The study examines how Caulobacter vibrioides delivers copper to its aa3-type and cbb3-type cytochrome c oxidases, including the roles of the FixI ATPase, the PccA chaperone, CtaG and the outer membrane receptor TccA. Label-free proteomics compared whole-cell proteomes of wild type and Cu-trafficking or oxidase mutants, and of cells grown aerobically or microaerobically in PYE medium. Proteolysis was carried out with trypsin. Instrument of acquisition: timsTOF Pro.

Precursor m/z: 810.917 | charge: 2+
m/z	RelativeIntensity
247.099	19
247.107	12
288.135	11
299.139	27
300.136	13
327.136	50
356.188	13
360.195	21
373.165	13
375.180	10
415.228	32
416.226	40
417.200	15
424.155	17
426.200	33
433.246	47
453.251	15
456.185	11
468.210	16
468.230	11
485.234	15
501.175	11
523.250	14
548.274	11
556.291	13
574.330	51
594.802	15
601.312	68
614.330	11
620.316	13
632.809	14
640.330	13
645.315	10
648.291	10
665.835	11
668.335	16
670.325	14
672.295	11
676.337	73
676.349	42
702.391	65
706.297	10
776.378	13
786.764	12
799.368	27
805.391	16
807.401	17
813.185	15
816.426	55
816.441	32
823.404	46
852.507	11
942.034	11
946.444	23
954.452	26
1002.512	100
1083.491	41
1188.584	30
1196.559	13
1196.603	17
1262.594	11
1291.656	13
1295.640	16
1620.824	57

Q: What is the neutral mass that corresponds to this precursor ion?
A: The m/z less the proton mass (1.00728), all multiplied by 2, is 1619.819 Da.

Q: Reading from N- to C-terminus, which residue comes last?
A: Arginine (R)

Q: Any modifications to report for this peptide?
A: None to report.

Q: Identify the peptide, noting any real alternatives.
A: AIFTWWNGATLGQR 0.99

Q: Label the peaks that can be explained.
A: 1002.512: y(9), 601.312: b(5)-H2O, 702.391: y(7), 1620.824: p, 816.426: y(8), 574.330: y(5), 433.246: b(4), 415.228: b(4)-H2O, 1188.584: y(10), 360.195: y(3), 805.391: b(6), 594.802: y(10)++, 645.315: y(11)++
Likely co-fragmented peptide: YYVLEMFPYPSGR, 2+, precursor 811.39. Ions: 416.226: y(4), 426.200: b(3), 676.337: y(6), 799.368: b(6), 823.404: y(7), 954.452: y(8), 1083.491: y(9), 1295.640: y(11)